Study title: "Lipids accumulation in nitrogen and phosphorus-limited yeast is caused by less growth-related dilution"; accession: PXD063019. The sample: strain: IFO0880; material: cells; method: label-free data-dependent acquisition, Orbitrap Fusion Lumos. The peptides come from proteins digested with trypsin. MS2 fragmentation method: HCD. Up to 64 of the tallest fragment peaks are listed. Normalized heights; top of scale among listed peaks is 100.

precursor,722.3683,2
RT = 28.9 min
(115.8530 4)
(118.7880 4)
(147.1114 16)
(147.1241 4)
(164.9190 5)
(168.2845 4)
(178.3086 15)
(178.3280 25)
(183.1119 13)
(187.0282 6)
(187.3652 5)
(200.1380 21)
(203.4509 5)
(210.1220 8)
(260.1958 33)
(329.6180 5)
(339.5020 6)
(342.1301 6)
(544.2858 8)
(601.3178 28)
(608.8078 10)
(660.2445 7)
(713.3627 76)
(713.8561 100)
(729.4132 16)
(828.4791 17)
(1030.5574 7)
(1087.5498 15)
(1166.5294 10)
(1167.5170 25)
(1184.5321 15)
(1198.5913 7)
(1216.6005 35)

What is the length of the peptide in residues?
Its length is 13 residues.

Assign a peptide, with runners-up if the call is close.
{"QVEGSDVKPEDIK": 0.99}

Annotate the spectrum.
ion	m/z
y1+	147.1114
a2+	200.1380
b2-H2O+	210.1220
y2+	260.1958
internal-PED	342.1301
y10++	544.2858
y5+	601.3178
y11++	608.8078
p-H2O++	713.3627
p-NH3++	713.8561
y6+	729.4132
y7+	828.4791
y9+	1030.5574
y10+	1087.5498
b11-H2O+	1166.5294
b11-NH3+	1167.5170
b11+	1184.5321
y11-H2O+	1198.5913
y11+	1216.6005